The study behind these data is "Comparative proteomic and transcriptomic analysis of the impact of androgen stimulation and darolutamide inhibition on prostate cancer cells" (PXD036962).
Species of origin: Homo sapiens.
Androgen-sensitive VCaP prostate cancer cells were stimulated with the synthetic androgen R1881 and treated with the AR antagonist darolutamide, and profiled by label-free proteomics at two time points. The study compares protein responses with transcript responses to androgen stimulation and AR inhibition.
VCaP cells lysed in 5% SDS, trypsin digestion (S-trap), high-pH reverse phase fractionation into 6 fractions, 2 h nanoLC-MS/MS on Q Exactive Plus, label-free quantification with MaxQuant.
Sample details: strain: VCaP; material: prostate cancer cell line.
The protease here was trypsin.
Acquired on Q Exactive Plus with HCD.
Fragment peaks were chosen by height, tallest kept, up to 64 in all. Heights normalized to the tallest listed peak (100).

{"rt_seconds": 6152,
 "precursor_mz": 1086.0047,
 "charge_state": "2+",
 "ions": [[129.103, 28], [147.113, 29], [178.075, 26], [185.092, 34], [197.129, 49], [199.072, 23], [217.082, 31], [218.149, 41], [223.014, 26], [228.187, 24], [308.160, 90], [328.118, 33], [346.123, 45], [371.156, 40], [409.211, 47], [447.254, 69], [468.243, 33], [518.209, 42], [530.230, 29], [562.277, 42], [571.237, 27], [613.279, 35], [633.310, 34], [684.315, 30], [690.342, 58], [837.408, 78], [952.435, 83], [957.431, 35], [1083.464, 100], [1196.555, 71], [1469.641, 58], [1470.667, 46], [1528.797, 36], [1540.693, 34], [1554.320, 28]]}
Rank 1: TASEELAC(cam)LLMDFGADTQAK
Assignment confidence: high
Lower-ranked matches: none found
Modified residues: carbamidomethylation on C8
Molecular formula: C91H147N23O34S2
Mass error: +1.2 ppm
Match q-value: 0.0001
From protein: Ankyrin repeat and SOCS box protein 9 (ASB9, Q96DX5)
Protein positions: 209-228
Organism: Homo sapiens
Peak labels:
- y1, 147.113
- y2, 218.149
- y4, 447.254
- y5, 562.277
- y6, 633.310
- y7, 690.342
- y8, 837.408
- y9, 952.435
- y10, 1083.464
- y11, 1196.555
- y14, 1540.693
- b5, 518.209
- y1-H2O, 129.103
- b4-H2O, 371.156
- b6-H2O, 613.279
- b7-H2O, 684.315
- b9-H2O, 957.431
- internal SE-H2O, 199.072
- internal SE, 217.082
- internal SEE, 346.123